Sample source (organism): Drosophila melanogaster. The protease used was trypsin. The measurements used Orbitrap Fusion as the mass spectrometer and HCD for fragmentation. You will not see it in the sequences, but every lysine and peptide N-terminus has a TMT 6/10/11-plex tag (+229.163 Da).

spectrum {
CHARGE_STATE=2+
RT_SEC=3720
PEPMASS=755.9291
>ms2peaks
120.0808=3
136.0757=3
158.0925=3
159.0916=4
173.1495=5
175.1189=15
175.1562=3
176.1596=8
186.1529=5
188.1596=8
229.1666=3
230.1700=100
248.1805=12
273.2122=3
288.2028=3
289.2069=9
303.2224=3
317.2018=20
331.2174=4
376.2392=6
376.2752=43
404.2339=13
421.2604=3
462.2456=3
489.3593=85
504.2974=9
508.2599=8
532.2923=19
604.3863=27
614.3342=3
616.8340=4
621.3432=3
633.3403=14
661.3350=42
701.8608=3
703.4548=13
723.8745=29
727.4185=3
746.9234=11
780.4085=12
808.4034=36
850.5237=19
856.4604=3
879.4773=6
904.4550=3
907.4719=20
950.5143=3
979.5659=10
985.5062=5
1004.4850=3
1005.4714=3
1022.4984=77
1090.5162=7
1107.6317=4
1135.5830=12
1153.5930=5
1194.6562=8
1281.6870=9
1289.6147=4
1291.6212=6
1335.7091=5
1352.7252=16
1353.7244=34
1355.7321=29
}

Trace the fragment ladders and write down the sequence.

The precursor's neutral mass is 1509.844 Da, given m/z 755.9291 and charge 2+.

y series, read from the C-terminus, starting from water plus a proton (19.018):
y1 376.2752: +357.2574 = K(+229.16)
y2 489.3593: +113.0841 = L/I
y3 604.3863: +115.0270 = D
y4 703.4548: +99.0685 = V
y5 850.5237: +147.0689 = F
y6 979.5659: +129.0422 = E
y7 1107.6317: +128.0658 = Q
y8 1194.6562: +87.0245 = S
Going from the last y ion to the whole peptide (MH+): 316.19 = S with the terminal +229.16

We read the b series from the N-terminus, starting from a proton (1.007):
b1 317.2018: +316.1945 = S with the terminal +229.16
b2 404.2339: +87.0321 = S
b3 532.2923: +128.0584 = Q
b4 661.3350: +129.0427 = E
b5 808.4034: +147.0684 = F
b6 907.4719: +99.0685 = V
b7 1022.4984: +115.0265 = D
b8 1135.5830: +113.0846 = L/I
Whole peptide (MH+, less water) minus the last b ion: 357.26 = K(+229.16)

Peptide matched to the spectrum: SSQEFVDLK, computed mass 1509.844 Da. These steps cannot tell L from I.

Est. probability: 99%
Peak annotations: imm F at 120.08 | whole tag at 230.17 | a1 at 289.21 | b1 at 317.20 | a2 at 376.24 | y1 at 376.28 | b2 at 404.23 | y2 at 489.36 | a3 at 504.30 | b3 at 532.29 | y3 at 604.39 | a4 at 633.34 | b4 at 661.34 | y4 at 703.45 | prec-18(2+) at 746.92 | a5 at 780.41 | b5 at 808.40 | y5 at 850.52 | a6 at 879.48 | b6 at 907.47 | y6 at 979.57 | b7-18 at 1004.49 | b7-17 at 1005.47 | b7 at 1022.50 | y7 at 1107.63 | b8 at 1135.58 | y8 at 1194.66